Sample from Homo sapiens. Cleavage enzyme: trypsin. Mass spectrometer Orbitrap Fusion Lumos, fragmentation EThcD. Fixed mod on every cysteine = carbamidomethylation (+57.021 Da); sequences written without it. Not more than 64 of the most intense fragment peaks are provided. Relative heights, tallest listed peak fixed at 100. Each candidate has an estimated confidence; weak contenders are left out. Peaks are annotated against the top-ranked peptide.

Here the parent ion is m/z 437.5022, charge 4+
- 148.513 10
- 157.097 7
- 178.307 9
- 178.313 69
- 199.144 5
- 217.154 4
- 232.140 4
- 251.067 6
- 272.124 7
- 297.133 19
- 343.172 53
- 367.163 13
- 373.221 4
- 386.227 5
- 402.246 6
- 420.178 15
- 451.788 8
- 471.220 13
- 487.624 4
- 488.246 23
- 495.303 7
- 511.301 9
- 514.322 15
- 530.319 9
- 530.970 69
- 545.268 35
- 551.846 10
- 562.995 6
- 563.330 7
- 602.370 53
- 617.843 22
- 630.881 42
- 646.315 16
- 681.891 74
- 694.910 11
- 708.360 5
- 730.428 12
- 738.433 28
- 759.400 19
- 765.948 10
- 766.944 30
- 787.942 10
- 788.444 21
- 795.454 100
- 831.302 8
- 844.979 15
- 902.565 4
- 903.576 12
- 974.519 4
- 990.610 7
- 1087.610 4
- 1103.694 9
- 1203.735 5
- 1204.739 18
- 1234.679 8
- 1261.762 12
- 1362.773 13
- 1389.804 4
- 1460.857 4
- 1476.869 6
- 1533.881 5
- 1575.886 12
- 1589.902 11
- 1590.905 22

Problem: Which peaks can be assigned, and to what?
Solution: b2 157.097; y2 232.140; b3 272.124; z4 386.227; y4 402.246; z8 2+ 451.788; b5 471.220; c5 488.246; z9 2+ 495.303; z5 514.322; y15 3+ 530.970; c6 545.268; z10 2+ 551.846; z11 2+ 602.370; c12 2+ 617.843; z12 2+ 630.881; c7 646.315; c13 2+ 681.891; z13 2+ 694.910; z14 2+ 730.428; y14 2+ 738.433; c8 759.400; c15 2+ 766.944; z15 2+ 787.942; c16 2+ 795.454; z8 902.565; z8+H 903.576; c10 974.519; z9+H 990.610; c11 1087.610; z10+H 1103.694; z11 1203.735; z11+H 1204.739; c12 1234.679; z12+H 1261.762; c13 1362.773; z14+H 1460.857; z15+H 1575.886; c16 1589.902; y15 1590.905

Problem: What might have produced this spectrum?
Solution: GVDAQGTLSKIFKLGGR, confident

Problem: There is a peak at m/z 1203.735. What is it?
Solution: Peak m/z 1203.735 -> z11: the last 11 residues (TLSKIFKLGGR), charge 1+.